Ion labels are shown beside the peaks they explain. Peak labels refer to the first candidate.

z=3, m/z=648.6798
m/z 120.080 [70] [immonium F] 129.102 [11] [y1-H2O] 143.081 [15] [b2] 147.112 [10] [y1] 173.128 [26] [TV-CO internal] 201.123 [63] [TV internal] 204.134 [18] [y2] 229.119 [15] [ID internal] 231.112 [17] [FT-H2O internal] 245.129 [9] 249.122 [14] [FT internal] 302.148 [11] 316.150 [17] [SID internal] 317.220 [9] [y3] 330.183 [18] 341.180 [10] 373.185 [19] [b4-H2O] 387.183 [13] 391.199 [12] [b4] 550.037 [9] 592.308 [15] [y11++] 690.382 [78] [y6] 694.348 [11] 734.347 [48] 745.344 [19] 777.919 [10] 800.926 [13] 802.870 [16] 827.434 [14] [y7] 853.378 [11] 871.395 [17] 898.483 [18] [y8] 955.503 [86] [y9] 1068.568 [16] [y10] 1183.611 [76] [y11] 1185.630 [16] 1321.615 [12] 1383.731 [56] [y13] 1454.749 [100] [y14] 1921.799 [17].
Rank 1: AAFTVASIDLGAHPEFLGK (confidence 99%)
Modified residues: none
Molecular formula: C90H138N22O26
Calculated mass: 1943.0153 Da
Intensity explained: 75%
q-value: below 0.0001
Source protein: Ornithine carbamoyltransferase, catabolic (arcB, P65601)
Location: 67-85
Protein's organism: Staphylococcus aureus
Observed mass: 1943.018 Da
Residues whose order the peaks leave open: F3-T4, S7-I8, P14-F16

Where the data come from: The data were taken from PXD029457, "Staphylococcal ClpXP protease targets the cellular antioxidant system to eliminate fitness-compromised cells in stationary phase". Derived from Staphylococcus aureus. Digestion of the proteins employed trypsin. Instrument used: Orbitrap Fusion Lumos.